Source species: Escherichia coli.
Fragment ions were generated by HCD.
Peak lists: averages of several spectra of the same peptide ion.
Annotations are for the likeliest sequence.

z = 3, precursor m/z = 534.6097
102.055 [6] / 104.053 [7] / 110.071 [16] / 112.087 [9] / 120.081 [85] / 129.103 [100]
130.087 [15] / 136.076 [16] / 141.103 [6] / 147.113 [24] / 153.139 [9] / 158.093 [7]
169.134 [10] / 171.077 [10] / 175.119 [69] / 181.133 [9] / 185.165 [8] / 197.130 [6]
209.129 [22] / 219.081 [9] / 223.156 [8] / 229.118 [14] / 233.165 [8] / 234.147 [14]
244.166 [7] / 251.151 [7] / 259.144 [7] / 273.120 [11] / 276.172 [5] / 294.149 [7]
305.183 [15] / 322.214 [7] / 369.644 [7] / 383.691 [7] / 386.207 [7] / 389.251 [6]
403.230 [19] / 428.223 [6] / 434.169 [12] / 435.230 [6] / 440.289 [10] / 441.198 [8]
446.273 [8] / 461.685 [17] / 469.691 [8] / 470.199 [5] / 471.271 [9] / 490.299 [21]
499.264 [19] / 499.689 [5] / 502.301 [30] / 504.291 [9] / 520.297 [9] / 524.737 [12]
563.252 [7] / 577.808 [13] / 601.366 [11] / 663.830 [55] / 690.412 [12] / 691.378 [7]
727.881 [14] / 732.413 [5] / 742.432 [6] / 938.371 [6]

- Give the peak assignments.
  175.119 → y1 +R
389.251 → y3 +LT
490.299 → y4 +T
690.412 → y6 +TV
403.230 → y7(2+) +D
577.808 → y10(2+) +D(+21.98)IV
727.881 → y13(2+) +KGD
276.172 → b2 +FK
663.830 → b12(2+)
158.093 → y1-NH3
259.144 → b2-NH3
112.087 → immonium R-NH3
120.081 → immonium F

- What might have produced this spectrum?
    FKGDDIVDTVTLTR, carrying a sodium ion in place of a proton (+21.982 Da) at an undetermined site - 0.99

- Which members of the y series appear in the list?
  y1, y3, y4, y6, y7, y10 and y13.

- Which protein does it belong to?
  Elongation factor P-like protein (yeiP, P0A6N8), residues 56 to 69.